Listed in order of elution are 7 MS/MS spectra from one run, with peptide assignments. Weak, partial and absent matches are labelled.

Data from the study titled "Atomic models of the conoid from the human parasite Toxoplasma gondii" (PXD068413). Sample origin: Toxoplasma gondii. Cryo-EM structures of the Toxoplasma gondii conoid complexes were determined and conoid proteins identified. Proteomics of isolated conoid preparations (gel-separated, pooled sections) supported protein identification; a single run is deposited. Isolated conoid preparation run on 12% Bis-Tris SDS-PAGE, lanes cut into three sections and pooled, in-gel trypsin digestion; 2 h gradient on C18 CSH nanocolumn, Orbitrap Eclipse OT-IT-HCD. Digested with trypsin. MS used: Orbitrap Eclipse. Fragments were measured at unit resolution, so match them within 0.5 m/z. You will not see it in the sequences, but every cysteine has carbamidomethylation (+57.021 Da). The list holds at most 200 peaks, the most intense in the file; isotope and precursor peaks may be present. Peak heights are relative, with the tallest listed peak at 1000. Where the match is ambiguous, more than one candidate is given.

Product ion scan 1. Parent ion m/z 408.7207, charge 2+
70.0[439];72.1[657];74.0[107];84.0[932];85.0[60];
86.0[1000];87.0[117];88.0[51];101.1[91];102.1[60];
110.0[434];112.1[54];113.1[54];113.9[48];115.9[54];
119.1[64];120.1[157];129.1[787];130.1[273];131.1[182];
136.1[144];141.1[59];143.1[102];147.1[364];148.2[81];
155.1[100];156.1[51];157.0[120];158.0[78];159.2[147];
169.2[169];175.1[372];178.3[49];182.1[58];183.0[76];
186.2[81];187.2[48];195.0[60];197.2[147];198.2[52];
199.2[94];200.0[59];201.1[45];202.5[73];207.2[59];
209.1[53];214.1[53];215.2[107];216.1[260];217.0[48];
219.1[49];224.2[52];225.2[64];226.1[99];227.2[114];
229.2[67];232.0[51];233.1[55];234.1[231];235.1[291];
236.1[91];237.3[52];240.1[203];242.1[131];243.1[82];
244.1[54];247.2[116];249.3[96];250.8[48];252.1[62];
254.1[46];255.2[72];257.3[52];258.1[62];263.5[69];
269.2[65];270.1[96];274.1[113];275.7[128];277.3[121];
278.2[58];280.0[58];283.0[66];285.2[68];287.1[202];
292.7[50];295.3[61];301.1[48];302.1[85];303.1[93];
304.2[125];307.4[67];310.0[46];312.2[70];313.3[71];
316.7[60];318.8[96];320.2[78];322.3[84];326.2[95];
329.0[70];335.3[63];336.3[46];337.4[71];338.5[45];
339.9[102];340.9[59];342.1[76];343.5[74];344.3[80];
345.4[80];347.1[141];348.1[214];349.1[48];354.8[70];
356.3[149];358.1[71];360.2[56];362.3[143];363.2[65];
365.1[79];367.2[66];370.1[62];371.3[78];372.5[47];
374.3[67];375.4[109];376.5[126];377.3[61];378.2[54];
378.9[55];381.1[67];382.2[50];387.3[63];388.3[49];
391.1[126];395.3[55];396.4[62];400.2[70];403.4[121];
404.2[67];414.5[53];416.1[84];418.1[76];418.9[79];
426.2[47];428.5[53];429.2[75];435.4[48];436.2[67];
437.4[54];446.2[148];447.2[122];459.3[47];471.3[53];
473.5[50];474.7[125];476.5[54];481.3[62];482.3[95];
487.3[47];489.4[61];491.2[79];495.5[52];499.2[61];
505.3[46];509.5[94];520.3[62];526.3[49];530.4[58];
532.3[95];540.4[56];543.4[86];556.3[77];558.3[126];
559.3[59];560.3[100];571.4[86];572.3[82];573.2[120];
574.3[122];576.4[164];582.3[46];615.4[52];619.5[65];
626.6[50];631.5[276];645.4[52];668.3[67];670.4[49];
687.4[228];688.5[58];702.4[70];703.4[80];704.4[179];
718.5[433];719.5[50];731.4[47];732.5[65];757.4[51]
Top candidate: AGGAVGGATR, medium
Precursor neutral mass: 815.427 Da
Fragment ions:
* 72.1 = V immonium
* 101.1 = a_2
* 129.1 = b_2
* 175.1 = y_1
* 186.2 = b_3
* 257.3 = b_4
* 347.1 = y_3
* 356.3 = b_5
* 560.3 = y_6
* 631.5 = y_7

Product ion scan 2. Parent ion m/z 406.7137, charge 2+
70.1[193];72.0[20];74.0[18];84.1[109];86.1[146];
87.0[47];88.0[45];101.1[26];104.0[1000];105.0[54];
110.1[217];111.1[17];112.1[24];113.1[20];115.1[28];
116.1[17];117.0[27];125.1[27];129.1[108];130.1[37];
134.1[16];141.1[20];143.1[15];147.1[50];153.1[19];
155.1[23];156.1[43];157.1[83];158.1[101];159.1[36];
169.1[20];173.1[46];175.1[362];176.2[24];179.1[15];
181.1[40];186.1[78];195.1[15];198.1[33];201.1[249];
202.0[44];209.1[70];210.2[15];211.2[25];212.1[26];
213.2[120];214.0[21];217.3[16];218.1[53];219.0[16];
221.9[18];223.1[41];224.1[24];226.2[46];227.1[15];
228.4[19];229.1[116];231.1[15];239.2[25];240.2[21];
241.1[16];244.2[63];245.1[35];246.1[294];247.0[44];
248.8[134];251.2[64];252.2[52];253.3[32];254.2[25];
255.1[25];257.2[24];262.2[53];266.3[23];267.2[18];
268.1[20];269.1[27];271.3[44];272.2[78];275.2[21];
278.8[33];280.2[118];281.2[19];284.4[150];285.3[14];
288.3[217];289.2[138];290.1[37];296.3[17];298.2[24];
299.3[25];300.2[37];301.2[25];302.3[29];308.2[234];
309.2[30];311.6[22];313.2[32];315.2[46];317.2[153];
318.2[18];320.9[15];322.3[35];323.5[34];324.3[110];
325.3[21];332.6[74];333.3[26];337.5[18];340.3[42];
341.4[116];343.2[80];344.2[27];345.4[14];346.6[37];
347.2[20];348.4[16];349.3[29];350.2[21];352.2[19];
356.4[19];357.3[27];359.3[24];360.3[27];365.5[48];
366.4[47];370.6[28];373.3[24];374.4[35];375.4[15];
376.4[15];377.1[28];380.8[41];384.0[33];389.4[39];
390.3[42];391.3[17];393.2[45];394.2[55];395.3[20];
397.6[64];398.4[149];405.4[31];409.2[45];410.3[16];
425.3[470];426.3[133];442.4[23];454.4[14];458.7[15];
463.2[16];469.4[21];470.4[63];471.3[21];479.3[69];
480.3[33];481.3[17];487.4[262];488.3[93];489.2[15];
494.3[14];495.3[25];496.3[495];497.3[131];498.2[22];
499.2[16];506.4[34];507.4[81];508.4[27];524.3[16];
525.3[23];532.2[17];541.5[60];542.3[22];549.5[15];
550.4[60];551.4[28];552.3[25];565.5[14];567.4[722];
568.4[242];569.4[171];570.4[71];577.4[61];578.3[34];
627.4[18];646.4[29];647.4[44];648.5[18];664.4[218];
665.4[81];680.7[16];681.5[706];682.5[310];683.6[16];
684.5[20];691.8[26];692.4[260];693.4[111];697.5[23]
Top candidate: MNAAHLR, fairly high
Elemental formula: C33H57N13O9S; Explained intensity: 41%; Protein's organism: Toxoplasma gondii; Precursor neutral mass: 811.413 Da
Fragment ions:
* 86.1 = L/I immonium
* 110.1 = H immonium
* 157.1 = y_1-H2O
* 158.1 = y_1-NH3
* 175.1 = y_1
* 218.1 = a_2
* 229.1 = b_2-NH3
* 246.1 = b_2
* 248.8 = y_4(2+)
* 284.4 = y_5(2+)
* 288.3 = y_2
* 300.2 = b_3-NH3
* 317.2 = b_3
* 341.4 = y_6(2+)
* 425.3 = y_3
* 426.3 = y_3 iso1
* 496.3 = y_4
* 497.3 = y_4 iso1
* 525.3 = b_5
* 567.4 = y_5
* 568.4 = y_5 iso1
* 664.4 = y_6-NH3
* 665.4 = y_6-NH3 iso1
* 681.5 = y_6
* 682.5 = y_6 iso1

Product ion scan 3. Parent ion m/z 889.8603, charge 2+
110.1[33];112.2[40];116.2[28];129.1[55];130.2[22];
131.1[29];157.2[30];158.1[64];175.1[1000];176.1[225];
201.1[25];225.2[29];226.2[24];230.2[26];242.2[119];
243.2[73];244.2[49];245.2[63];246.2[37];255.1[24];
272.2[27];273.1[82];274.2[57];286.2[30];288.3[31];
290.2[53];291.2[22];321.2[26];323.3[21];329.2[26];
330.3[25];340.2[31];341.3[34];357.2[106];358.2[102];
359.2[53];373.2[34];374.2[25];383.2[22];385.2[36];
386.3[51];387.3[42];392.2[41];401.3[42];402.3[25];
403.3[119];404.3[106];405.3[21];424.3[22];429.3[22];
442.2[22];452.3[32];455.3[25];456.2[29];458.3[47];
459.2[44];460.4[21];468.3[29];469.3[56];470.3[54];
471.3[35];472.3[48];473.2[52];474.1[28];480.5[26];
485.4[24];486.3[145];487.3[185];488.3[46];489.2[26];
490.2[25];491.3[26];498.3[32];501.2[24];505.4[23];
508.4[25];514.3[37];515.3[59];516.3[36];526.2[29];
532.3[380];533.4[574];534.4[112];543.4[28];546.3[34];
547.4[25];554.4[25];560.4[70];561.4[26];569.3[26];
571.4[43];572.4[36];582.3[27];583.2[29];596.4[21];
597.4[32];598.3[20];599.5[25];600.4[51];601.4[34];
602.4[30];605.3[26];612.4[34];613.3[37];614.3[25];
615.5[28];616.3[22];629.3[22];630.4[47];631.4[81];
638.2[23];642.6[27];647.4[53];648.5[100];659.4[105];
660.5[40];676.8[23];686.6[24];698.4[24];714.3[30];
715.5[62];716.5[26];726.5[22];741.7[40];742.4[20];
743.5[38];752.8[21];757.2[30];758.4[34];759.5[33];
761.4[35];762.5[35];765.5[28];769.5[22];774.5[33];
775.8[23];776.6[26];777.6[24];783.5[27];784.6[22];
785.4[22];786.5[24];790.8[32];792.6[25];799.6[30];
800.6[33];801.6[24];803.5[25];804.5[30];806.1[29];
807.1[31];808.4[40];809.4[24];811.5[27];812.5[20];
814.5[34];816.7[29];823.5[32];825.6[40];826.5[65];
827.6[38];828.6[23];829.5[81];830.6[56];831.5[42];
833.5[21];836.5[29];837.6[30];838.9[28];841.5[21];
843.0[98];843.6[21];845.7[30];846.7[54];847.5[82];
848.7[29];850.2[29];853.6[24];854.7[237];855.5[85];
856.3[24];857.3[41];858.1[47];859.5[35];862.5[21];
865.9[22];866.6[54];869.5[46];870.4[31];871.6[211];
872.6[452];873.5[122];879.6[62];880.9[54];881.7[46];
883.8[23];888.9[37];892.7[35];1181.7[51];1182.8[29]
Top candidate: none found
Precursor neutral mass: 1777.706 Da

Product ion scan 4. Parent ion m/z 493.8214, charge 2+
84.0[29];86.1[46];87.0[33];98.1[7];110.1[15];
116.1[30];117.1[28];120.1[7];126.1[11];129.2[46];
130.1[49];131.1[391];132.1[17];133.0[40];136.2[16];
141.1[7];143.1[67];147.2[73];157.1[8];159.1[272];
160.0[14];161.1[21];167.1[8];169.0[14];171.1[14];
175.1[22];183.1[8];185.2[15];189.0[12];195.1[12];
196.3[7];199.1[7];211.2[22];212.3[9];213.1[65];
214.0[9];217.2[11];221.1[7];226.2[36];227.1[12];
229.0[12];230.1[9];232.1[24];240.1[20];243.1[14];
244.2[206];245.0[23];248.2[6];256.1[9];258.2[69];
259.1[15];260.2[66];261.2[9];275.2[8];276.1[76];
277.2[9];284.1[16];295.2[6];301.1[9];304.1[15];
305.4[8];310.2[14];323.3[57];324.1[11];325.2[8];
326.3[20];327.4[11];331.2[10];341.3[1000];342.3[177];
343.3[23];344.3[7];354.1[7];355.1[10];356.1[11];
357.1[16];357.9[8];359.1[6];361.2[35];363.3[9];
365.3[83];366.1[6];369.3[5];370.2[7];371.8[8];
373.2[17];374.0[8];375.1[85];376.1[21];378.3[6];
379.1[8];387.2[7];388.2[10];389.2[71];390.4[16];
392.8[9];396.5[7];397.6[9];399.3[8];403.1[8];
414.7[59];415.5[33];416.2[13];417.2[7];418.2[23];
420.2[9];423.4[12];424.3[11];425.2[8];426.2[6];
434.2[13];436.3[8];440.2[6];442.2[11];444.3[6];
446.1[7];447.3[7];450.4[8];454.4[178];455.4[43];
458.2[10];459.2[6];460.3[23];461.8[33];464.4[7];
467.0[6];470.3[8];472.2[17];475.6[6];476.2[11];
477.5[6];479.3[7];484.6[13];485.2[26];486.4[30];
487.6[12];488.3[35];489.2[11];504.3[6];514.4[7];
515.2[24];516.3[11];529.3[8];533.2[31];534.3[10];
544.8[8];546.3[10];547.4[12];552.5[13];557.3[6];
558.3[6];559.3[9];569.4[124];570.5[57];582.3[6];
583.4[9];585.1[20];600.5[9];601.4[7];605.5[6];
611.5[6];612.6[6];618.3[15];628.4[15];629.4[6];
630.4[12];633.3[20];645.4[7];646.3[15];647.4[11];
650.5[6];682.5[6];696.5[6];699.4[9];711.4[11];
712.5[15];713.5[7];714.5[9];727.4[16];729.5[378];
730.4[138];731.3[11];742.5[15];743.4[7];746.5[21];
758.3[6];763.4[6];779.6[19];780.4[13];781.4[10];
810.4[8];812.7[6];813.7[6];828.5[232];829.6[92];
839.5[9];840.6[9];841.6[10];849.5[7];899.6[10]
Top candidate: KLVLSGITR, very low / SIREKIIK, very low
Precursor neutral mass: 985.628 Da
Fragment ions (top candidate):
* 86.1 = L/I immonium
* 175.1 = y_1
* 276.1 = y_2
* 323.3 = b_3-H2O
* 341.3 = b_3
* 389.2 = y_3
* 390.4 = y_3 iso1
* 454.4 = b_4
* 455.4 = b_4 iso1
* 515.2 = y_5-H2O
* 516.3 = y_5-H2O iso1
* 533.2 = y_5
* 534.3 = y_5 iso1

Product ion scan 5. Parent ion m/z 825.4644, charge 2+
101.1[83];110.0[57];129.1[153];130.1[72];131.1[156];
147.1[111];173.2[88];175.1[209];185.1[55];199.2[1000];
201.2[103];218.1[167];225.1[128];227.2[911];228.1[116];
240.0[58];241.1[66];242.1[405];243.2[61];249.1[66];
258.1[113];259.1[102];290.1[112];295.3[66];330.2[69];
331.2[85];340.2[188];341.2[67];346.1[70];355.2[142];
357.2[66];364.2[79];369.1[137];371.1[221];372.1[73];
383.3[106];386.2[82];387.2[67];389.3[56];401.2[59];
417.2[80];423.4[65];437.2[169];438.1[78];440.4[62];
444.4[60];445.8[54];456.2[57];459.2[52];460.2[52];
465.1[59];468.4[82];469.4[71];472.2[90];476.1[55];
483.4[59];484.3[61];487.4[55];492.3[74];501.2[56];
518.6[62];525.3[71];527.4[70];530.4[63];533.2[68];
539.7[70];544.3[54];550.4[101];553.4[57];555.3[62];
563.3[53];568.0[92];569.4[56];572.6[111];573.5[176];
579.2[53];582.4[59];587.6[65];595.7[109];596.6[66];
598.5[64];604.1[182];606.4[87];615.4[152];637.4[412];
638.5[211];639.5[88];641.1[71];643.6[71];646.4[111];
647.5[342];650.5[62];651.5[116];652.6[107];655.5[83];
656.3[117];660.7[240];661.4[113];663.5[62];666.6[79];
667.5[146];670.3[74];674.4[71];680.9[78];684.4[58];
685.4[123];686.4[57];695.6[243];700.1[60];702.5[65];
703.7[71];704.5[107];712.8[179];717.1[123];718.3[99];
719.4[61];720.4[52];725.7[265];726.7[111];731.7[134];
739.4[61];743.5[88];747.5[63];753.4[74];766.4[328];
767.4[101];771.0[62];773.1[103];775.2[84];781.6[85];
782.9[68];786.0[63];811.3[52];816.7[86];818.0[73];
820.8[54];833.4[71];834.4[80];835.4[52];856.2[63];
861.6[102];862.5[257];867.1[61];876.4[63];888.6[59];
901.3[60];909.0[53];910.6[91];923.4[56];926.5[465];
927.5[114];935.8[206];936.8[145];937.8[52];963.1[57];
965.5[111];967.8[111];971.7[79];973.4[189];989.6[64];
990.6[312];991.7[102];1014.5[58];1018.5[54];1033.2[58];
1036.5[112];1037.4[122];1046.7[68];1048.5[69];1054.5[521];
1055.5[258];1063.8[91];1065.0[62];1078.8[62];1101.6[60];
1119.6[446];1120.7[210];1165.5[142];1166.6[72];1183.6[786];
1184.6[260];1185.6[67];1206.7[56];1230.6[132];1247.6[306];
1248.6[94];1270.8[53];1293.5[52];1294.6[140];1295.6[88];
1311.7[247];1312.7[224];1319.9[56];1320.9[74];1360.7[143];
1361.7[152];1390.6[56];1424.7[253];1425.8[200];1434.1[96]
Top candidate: AEEEQKHLLQLLAK, fairly high
Elemental formula: C73H124N20O23; Explained intensity: 11%; Protein's organism: Toxoplasma gondii; Precursor neutral mass: 1648.914 Da
Fragment ions:
* 110.0 = H immonium
* 129.1 = y_1-H2O
* 147.1 = y_1
* 173.2 = a_2
* 201.2 = b_2
* 218.1 = y_2
* 330.2 = b_3
* 331.2 = y_3
* 444.4 = y_4
* 459.2 = b_4
* 468.4 = y_8(2+)
* 569.4 = b_5-H2O
* 667.5 = y_6-H2O
* 685.4 = y_6
* 686.4 = y_6 iso1
* 725.7 = y_12(2+)
* 816.7 = p-H2O(2+)
* 834.4 = b_7-H2O
* 935.8 = y_8
* 936.8 = y_8 iso1
* 965.5 = b_8
* 1046.7 = y_9-NH3
* 1063.8 = y_9
* 1065.0 = y_9 iso1
* 1206.7 = b_10
* 1320.9 = y_11

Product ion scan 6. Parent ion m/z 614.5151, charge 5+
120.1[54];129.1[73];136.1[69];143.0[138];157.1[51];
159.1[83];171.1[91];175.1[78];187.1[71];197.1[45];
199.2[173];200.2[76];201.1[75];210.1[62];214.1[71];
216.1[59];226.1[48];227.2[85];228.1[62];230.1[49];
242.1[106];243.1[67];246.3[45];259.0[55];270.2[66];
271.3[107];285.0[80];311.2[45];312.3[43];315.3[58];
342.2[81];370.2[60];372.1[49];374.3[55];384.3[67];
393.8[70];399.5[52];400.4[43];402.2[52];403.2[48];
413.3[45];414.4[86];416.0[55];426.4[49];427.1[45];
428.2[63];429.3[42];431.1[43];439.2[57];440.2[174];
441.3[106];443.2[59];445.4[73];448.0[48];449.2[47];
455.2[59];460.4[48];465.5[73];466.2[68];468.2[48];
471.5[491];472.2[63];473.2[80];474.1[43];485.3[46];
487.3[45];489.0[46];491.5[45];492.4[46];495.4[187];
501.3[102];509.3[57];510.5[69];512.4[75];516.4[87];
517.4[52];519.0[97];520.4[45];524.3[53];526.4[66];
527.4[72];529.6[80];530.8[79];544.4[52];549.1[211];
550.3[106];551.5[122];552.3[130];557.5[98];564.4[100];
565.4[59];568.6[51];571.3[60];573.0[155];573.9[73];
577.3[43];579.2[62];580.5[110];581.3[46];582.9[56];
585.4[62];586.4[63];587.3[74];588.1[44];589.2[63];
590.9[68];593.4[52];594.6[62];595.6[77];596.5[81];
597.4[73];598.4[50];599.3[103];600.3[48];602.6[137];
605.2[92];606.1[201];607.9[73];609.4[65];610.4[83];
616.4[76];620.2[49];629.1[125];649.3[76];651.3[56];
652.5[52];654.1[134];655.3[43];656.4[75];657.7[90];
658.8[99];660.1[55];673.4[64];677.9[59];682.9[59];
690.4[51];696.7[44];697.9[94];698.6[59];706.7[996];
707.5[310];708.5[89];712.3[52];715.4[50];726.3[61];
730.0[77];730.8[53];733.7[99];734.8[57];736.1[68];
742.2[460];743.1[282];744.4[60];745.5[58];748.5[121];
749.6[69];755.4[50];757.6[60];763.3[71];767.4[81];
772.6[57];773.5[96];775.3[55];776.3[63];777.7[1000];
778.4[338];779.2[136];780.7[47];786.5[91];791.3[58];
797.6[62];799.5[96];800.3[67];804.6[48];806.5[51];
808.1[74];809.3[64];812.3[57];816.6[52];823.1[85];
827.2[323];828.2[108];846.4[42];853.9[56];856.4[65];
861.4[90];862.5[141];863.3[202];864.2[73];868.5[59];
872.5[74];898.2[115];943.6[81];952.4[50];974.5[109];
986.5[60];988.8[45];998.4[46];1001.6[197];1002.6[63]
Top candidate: DASQM(ox)PEAQTAGAAAVAAPGLHALQGVAHRR, high
Elemental formula: C128H210N44O42S; Explained intensity: 22%; Protein's organism: Toxoplasma gondii; Precursor neutral mass: 3067.539 Da
Fragment ions:
* 159.1 = a_2
* 175.1 = y_1
* 187.1 = b_2
* 402.2 = b_4
* 549.1 = b_5
* 573.0 = y_10(2+)
* 599.3 = y_18(3+)
* 706.7 = y_13(2+)
* 742.2 = y_14(2+) or y_23(3+)
* 775.3 = b_7
* 777.7 = y_15(2+)
* 827.2 = y_16(2+)
* 862.5 = y_17(2+)
* 898.2 = y_18(2+)
* 974.5 = b_9

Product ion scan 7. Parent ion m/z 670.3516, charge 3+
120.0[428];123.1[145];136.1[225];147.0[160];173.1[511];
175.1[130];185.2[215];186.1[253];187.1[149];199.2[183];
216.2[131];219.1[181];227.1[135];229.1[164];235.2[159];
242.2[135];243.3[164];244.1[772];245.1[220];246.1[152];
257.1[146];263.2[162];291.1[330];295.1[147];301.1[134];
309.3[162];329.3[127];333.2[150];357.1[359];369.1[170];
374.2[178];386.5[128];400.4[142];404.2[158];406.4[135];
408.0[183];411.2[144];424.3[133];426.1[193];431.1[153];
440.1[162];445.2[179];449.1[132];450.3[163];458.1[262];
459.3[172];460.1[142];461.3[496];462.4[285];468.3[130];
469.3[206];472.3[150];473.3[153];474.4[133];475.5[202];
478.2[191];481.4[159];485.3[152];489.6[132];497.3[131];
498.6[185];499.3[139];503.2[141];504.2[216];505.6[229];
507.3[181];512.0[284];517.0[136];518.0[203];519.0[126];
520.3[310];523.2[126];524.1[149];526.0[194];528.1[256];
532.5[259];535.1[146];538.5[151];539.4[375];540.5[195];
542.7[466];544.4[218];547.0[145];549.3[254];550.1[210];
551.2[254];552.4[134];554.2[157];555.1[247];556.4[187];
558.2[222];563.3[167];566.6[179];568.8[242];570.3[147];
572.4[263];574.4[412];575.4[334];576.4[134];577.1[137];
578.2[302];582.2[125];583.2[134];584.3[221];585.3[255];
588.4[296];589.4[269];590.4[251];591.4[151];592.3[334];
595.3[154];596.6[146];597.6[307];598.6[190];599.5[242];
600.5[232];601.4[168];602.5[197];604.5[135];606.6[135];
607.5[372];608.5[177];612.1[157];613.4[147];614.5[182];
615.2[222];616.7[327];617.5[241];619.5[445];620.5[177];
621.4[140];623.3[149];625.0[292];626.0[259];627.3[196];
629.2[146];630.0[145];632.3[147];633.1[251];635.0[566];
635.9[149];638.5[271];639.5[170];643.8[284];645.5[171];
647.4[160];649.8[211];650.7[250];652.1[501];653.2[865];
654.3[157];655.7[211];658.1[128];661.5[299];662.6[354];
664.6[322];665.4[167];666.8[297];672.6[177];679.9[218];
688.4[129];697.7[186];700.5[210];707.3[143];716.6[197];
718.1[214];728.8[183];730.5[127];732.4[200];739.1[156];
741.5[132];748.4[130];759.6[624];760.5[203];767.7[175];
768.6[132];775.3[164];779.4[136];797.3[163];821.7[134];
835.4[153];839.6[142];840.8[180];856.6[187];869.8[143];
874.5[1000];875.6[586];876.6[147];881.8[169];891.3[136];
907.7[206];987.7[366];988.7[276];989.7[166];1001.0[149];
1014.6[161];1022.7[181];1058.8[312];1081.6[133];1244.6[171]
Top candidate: no peptide assigned
Precursor neutral mass: 2008.033 Da